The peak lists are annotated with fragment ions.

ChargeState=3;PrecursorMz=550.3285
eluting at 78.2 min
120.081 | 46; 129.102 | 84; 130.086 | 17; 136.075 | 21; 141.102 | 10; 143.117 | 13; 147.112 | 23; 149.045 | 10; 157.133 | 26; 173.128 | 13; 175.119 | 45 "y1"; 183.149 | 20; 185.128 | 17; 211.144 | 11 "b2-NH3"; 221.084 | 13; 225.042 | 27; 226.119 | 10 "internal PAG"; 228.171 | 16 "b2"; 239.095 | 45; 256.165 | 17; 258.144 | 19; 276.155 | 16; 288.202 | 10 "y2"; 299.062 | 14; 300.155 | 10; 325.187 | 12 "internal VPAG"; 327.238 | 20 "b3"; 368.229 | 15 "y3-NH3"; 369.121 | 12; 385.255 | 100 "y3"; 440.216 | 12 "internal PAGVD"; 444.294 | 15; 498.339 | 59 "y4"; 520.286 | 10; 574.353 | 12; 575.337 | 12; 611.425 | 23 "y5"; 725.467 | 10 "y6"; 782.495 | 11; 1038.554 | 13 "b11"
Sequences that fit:
  VKVPAGVDTGNIIPIR (very strong)
Modified residues: none | Theoretical neutral mass: 1647.9672 Da | Precursor error: -2.1 ppm | Intensity explained: 40% | Backbone bonds with an ion: 8 of 15 | Measured neutral mass: 1647.964 Da

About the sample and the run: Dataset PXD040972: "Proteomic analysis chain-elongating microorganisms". The sample: organism: Clostridium kluyveri-dominated enrichment culture; material: cell pellet; medium: mineral medium. The sample was digested using trypsin. MS/MS on Q Exactive, fragmentation by HCD.